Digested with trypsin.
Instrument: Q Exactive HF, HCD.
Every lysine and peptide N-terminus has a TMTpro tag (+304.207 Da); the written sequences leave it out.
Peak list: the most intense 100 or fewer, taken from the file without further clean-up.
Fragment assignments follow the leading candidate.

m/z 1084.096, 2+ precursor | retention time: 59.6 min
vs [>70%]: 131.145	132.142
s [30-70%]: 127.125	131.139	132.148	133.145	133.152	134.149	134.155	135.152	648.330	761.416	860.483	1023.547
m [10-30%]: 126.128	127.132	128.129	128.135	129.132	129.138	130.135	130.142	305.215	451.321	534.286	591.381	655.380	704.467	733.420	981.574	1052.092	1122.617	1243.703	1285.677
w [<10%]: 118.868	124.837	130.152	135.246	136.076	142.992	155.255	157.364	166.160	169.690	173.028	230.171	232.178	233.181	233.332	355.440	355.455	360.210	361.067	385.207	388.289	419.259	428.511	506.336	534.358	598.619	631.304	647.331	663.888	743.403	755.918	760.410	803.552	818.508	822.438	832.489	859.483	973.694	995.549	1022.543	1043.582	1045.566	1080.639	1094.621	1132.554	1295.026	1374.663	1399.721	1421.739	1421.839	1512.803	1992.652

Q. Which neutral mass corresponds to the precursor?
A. 2166.177 Da, from (m/z − 1.00728) × 2.

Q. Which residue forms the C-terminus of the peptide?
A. Lysine (K)

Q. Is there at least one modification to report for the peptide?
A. Yes. Modification list: oxidation on M12.

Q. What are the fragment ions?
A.
126.13: reporter
127.13: reporter
127.13: reporter
128.13: reporter
128.14: reporter
129.13: reporter
129.14: reporter
130.14: reporter
130.14: reporter
131.14: reporter
131.15: reporter
132.14: reporter
132.15: reporter
133.15: reporter
133.15: reporter
134.15: reporter
134.16: reporter
135.15: reporter
136.08: immonium Y
305.22: whole tag
419.26: b1
451.32: y1
534.29: b2
534.36: y2-CH4SO
591.38: y3-CH4SO
631.30: b3-NH3
648.33: b3
655.38: y3
704.47: y4-CH4SO
733.42: a4
743.40: b4-H2O
761.42: b4
818.51: y5-CH4SO
832.49: a5
860.48: b5
981.57: y6-CH4SO
995.55: a6
1023.55: b6
1045.57: y6
1052.09: precursor-CH4SO++
1080.64: y7-CH4SO
1094.62: a7
1122.62: b7
1243.70: y8-CH4SO
1285.68: b8
1399.72: b9
1512.80: b10

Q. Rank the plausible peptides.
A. NDNLVYVYNLGM[Oxidation]K
Chance of being right: 99%